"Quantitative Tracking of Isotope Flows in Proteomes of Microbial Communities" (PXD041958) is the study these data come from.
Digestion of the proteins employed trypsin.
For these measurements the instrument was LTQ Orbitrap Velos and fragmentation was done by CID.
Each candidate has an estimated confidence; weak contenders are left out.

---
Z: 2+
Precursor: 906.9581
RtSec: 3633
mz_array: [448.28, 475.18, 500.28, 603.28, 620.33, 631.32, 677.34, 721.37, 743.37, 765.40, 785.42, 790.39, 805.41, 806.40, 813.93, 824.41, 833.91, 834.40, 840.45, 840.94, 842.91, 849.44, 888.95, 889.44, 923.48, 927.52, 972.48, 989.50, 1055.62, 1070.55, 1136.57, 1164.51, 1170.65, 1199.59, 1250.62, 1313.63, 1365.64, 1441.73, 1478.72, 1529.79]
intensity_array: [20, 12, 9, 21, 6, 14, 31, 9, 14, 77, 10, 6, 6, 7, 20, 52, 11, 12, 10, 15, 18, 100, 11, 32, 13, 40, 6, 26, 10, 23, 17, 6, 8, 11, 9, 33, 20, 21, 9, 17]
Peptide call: DAGKKNEFVFGGDITSK
Estimated confidence: 0.99
Modifications: none
Molecular formula: C80H125N21O27
Mass error: -2.1 ppm
Explained intensity: 67%
Backbone bonds with an ion: 16 of 16
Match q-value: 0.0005
Measured neutral mass: 1811.902 Da
Assigned peaks:
- y_4, 448.28
- y_6, 620.33
- y_7, 677.34
- y_8, 824.41
- y_9, 923.48
- y_10, 1070.55
- y_11, 1199.59
- y_12, 1313.63
- y_13, 1441.73
- y_13²⁺, 721.37
- y_14²⁺, 785.42
- y_15²⁺, 813.93
- y_16²⁺, 849.44
- b_5, 500.28
- b_7, 743.37
- b_9, 989.50
- b_10, 1136.57
- b_12, 1250.62
- b_13, 1365.64
- b_14, 1478.72
- b_15²⁺, 790.39
- b_16²⁺, 833.91
- y_8-H2O, 806.40
- y_15-NH3²⁺, 805.41
- y_16-H2O²⁺, 840.45
- y_16-NH3²⁺, 840.94
- b_9-NH3, 972.48
- b_16²⁺ M+1, 834.40